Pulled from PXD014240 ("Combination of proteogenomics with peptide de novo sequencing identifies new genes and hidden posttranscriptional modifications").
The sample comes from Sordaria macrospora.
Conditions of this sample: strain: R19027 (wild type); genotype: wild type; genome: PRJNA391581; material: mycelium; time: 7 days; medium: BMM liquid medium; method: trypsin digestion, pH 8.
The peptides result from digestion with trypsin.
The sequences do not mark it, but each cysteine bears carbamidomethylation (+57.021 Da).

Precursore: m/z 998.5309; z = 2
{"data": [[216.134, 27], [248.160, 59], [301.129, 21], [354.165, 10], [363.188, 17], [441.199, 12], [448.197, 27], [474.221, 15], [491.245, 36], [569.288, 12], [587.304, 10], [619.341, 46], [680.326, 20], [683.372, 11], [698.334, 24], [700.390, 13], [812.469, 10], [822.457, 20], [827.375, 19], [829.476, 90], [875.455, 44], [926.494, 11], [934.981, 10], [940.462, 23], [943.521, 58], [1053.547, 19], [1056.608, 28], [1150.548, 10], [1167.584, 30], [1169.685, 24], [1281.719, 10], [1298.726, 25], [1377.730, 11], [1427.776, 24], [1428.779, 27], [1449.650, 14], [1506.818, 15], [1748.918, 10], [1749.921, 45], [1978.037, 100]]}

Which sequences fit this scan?
[-17.0265]-QEISKEELLNPIKQDTK
Estimated confidence: 99%
Other contenders: none

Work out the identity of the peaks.
| m/z | ion |
|---|---|
| 829.476 | y7 |
| 248.160 | y2 |
| 943.521 | y8 |
| 619.341 | y5 |
| 491.245 | y4 |
| 1167.584 | b10 |
| 1056.608 | y9 |
| 1428.779 | y12 isotope |
| 216.134 | SK internal |
| 1298.726 | y11 |
| 698.334 | b6 |
| 1169.685 | y10 |
| 1427.776 | y12 |
| 940.462 | b8 |
| 680.326 | b6-18 |
| 827.375 | b7 |
| 1053.547 | b9 |
| 363.188 | y3 |
| 474.221 | y4-17 |
| 569.288 | b5 |
| 441.199 | b4 |
| 926.494 | y8-17 |
| 1377.730 | b12 |
| 683.372 | PIKQDT internal |
| 354.165 | b3 |
| 1748.918 | b15 |
| 1281.719 | y11-17 |
| 1150.548 | b10-17 |

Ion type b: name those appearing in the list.
b3, b4, b5, b6, b7, b8, b9, b10, b12 and b15.

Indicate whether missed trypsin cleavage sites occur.
Uncut after K5 and K13; total 2.

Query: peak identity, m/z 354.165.
The signal at m/z 354.165 is annotated b3: the first 3 residues (QEI), charge 1+.

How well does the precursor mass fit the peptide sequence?
We calculate m/z 998.5335, so the error is -2.6 ppm.